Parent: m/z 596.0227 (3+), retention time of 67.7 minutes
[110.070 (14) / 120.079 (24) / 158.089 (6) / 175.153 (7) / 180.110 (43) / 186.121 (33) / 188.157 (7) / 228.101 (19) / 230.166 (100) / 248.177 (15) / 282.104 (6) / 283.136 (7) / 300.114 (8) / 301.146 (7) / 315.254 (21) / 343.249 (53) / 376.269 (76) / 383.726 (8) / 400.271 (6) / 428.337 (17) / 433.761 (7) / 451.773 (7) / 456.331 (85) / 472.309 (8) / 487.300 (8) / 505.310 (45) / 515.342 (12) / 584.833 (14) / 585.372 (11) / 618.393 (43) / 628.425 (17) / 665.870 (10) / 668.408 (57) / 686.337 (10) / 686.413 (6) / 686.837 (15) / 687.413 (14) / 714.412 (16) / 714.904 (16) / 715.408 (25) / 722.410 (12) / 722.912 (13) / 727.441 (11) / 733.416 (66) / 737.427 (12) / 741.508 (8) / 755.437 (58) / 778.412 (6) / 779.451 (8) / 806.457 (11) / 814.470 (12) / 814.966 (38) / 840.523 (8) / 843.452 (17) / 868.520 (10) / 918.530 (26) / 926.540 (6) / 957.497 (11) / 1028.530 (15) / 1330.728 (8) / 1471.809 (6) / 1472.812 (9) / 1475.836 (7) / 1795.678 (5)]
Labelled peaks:
mz,ion
376.27,y1
472.31,y6++
1330.73,y9
665.87,y9++
722.41,y10++
343.25,b1
456.33,b2
585.37,b3
714.41,b4
843.45,b5
957.50,b6
1028.53,b7
515.34,y2-NH3
628.43,y3-NH3
741.51,y4-NH3
315.25,a1
428.34,a2
686.41,a4
230.17,whole tag
722.91,y10++ isotope
Peptide: [TMT6plex]-LLEEENALLRK[TMT6plex]
Confidence: 99%
Alternative assignments: none close
Modifications: a TMT 6/10/11-plex tag on the N-terminus and a TMT 6/10/11-plex tag on K11
Formula: C74[13C]8H142N18[15N]2O23
Calculated mass: 1785.0766 Da
Precursor mass error: -17.0 ppm
Intensity explained: 40%
Bonds covered: 8 of 10
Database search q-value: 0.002
Protein: Zinc finger CCCH domain-containing protein 10 (Zc3h10, Q8R205)
Protein's organism: Mus musculus

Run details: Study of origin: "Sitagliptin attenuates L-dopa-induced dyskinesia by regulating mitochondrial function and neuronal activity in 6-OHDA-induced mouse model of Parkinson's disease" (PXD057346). In terms of species, the sample is from Mus musculus. Recorded for this sample: run type: fraction series; material: striatum; mixed conditions: vehicle + L-dopa and sitagliptin + L-dopa; fraction: fraction 03. The digestion used trypsin. Fragment spectra were generated by HCD and measured on Orbitrap Exploris 240.